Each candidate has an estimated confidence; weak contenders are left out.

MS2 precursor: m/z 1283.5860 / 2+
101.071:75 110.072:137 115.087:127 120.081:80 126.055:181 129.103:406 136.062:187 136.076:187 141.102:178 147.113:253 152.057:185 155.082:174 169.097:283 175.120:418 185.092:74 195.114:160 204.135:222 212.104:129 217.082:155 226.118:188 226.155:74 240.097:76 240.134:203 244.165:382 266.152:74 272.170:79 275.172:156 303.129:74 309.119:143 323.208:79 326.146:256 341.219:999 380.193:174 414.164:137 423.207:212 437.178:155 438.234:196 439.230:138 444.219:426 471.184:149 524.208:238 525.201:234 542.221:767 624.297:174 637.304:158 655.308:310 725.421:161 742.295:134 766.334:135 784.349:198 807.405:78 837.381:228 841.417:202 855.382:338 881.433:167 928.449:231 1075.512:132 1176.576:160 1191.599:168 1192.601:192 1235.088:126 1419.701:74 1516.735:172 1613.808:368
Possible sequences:
* S(ph)ESQGAIEAPPPMPVNGSLADYAGK, 0.60
* SES(ph)QGAIEAPPPMPVNGSLADYAGK, 0.40
Same sequence; the site is what is uncertain.
Fragment assignments, taking the likeliest candidate: [(147.113, "y1"), (204.135, "y2"), (275.172, "y3"), (438.234, "y4"), (624.297, "y6"), (881.433, "y9"), (1191.599, "y12"), (1419.701, "y14"), (1516.735, "y15"), (1613.808, "y16"), (807.405, "y16^2"), (129.103, "y1-H2O"), (414.164, "b4-H3PO4"), (471.184, "b5-H3PO4"), (542.221, "b6-H3PO4"), (655.308, "b7-H3PO4"), (784.349, "b8-H3PO4"), (855.382, "b9-H3PO4"), (266.152, "internal APP"), (423.207, "internal PPPM"), (101.071, "Imm-Q"), (136.076, "Imm-Y"), (1192.601, "y12+i")]

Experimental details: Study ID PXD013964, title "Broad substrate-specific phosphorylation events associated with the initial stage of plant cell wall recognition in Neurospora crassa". The sample comes from Neurospora crassa. Experimental condition: strain: FGSC 2489; genotype: wild type; medium: Vogel's salts, pre-grown on 2% sucrose; treatment: D-galacturonic acid + L-rhamnose; dose: 1 mM each; time: 2 minute; extract: IMAC phosphopeptide enrichment. Proteins were subjected to digestion with trypsin. The instrument used was Q Exactive.